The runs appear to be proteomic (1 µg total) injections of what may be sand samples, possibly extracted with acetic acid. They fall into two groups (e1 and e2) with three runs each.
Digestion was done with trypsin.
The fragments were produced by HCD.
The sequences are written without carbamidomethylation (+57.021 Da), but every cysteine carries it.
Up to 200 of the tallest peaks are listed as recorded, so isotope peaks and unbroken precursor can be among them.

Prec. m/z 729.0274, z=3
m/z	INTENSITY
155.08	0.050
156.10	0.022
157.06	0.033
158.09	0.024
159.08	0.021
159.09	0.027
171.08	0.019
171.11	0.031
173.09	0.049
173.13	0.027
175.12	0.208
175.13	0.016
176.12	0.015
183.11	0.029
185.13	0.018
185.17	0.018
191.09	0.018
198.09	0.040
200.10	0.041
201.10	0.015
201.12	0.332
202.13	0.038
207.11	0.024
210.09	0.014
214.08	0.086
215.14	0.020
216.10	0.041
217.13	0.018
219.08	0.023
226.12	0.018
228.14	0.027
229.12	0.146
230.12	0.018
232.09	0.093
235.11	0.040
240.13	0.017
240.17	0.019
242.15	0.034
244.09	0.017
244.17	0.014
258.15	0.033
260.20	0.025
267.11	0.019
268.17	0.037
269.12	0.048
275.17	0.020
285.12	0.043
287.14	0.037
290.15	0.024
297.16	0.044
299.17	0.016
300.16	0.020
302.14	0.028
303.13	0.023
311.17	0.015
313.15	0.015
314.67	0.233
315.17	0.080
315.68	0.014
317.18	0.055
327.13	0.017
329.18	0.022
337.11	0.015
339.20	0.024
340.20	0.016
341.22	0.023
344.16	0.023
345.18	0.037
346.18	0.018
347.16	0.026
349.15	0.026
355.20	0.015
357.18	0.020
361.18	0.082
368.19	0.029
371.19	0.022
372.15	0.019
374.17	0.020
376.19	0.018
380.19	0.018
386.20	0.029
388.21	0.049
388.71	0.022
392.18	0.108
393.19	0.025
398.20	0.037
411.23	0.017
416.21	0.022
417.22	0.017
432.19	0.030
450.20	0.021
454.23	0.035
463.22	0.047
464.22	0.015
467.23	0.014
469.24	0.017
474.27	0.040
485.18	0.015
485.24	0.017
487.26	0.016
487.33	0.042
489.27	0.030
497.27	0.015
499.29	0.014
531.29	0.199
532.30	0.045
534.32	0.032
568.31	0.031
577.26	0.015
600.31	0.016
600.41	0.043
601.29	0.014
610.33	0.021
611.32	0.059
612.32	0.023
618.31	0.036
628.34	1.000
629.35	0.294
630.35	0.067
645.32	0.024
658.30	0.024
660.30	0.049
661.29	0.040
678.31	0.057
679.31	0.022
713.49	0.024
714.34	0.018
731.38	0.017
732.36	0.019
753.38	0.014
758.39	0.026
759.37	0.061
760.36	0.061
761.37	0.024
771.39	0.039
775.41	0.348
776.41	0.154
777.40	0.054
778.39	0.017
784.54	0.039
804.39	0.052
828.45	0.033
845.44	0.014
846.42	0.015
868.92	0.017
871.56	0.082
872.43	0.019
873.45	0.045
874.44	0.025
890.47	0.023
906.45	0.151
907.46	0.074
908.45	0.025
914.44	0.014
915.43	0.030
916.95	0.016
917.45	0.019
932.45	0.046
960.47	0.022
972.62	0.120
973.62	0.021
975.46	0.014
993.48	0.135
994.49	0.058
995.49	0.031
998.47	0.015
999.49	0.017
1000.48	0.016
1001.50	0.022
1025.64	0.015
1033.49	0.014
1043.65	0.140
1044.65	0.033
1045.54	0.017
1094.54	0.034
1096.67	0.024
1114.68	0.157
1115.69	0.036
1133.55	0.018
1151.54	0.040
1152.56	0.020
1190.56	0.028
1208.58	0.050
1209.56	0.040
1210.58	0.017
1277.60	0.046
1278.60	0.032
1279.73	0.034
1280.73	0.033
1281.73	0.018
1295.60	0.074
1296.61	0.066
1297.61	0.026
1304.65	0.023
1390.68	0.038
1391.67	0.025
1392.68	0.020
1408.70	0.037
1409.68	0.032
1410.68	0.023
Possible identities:
#1 DLYANTVLSGGTSMFPGIADR (99%)
Mass error: +3.8 ppm
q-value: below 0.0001
Neutral mass: 2184.060 Da
Order not shown by the fragments: D1-L2
Peak identities: 175.12: y1, 290.15: y2, 361.18: y3, 474.27: y4, 531.29: y5, 628.34: y6, 314.67: y6(2+), 775.41: y7, 388.21: y7(2+), 906.45: y8, 993.48: y9, 1094.54: y10, 1208.58: y12, 1295.60: y13, 1408.70: y14, 229.12: b2, 392.18: b3, 463.22: b4, 577.26: b5, 678.31: b6, 890.47: b8, 158.09: y1-17, 344.16: y3-17, 610.33: y6-18, 611.32: y6-17, 1133.55: y11-18, 1190.56: y12-18, 1277.60: y13-18, 1390.68: y14-18, 374.17: b3-18, 660.30: b6-18, 661.29: b6-17, 759.37: b7-18, 760.36: b7-17, 960.47: b9-17, 201.12: a2, 155.08: internal PG, 159.08: internal GT, 171.11: internal GI, 185.13: internal IA, 191.09: internal SM-28, 198.09: internal NT-18, 207.11: internal YA-28, 216.10: internal NT, 219.08: internal SM, 235.11: internal YA, 240.13: internal LSG-18, 242.15: internal GIA, 258.15: internal LSG, 268.17: internal PGI, 269.12: internal ANT-18, 287.14: internal ANT, 300.16: internal IAD, 303.13: internal SGGT, 339.20: internal PGIA, 349.15: internal YAN, 357.18: internal GIAD, 386.20: internal ANTV, 450.20: internal YANT, 454.23: internal PGIAD, 176.12: y1 13C, 202.13: a2 13C, 230.12: b2 13C, 315.17: y6(2+) 13C, 393.19: b3 13C, 464.22: b4 13C, 532.30: y5 13C, 612.32: y6-17 13C, 629.35: y6 13C, 630.35: y6 13C2, 679.31: b6 13C, 761.37: b7-17 13C, 776.41: y7 13C, 907.46: y8 13C, 994.49: y9 13C, 995.49: y9 13C2, 1278.60: y13-18 13C, 1296.61: y13 13C, 1297.61: y13 13C2, 1391.67: y14-18 13C, 1392.68: y14-18 13C2